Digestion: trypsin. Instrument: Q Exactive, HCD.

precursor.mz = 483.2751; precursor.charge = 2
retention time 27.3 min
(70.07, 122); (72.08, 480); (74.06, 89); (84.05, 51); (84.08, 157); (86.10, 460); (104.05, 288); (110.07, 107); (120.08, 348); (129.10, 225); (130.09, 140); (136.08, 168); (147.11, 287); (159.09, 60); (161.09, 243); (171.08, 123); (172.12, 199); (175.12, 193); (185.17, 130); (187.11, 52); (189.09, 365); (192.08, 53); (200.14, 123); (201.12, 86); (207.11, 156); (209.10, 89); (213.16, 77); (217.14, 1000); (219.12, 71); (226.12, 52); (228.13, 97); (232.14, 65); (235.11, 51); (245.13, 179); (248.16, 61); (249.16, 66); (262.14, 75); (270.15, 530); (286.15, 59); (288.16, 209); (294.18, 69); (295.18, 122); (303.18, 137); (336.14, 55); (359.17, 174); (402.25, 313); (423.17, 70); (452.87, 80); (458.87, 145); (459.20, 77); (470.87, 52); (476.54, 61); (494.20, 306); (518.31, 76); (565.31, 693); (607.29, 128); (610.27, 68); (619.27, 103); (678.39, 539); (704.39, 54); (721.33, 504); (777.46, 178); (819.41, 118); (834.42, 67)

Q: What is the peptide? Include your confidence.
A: TSVLYVAGR
Assignment confidence: 99%

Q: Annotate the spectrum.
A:
- Imm-V, 72.08
- a1, 74.06
- Imm-L/I, 86.10
- Imm-Y, 136.08
- a2, 161.09
- b2-H2O, 171.08
- y1, 175.12
- VL-CO internal, 185.17
- SV internal, 187.11
- b2, 189.09
- VL internal, 213.16
- VAG internal, 228.13
- y2, 232.14
- b3-H2O, 270.15
- y3-NH3, 286.15
- b3, 288.16
- y3, 303.18
- y4, 402.25
- y5, 565.31
- y6, 678.39
- y7, 777.46